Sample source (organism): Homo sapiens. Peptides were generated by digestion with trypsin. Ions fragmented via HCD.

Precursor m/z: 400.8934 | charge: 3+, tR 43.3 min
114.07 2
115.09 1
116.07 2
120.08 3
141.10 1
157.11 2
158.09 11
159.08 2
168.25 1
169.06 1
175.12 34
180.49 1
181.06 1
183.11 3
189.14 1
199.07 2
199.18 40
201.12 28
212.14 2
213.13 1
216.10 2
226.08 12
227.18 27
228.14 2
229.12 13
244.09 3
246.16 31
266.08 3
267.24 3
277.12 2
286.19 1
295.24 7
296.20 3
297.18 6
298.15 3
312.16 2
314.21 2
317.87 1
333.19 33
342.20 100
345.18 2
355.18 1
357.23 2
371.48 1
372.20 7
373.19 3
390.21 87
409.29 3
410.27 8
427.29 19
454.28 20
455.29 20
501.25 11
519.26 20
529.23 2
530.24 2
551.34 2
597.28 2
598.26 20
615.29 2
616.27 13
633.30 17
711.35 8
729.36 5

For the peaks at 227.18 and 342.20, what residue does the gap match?
gap=115.02; residue=aspartate (D); residue mass=115.03

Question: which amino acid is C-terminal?
Arginine (R).

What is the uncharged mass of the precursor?
1199.658 Da, the result of (m/z minus 1.00728) times 3.

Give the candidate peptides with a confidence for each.
1. ILDLLNEGSAR, probability 99%

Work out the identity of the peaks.
157.11 -> y1-H2O, 158.09 -> y1-NH3, 159.08 -> SA internal, 175.12 -> y1, 199.18 -> a2, 201.12 -> LD-CO internal, 216.10 -> GSA internal, 226.08 -> NE-H2O internal, 227.18 -> b2, 228.14 -> LN internal, 229.12 -> LD internal, 244.09 -> NE internal, 246.16 -> y2, 314.21 -> a3, 333.19 -> y3, 342.20 -> b3, 372.20 -> y4-H2O, 373.19 -> y4-NH3, 390.21 -> y4, 427.29 -> a4, 455.29 -> b4, 501.25 -> y5-H2O, 519.26 -> y5, 615.29 -> y6-H2O, 616.27 -> y6-NH3, 633.30 -> y6, 729.36 -> y7-NH3

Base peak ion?
It is b3 at m/z 342.20: the first 3 residues (ILD), charge 1+.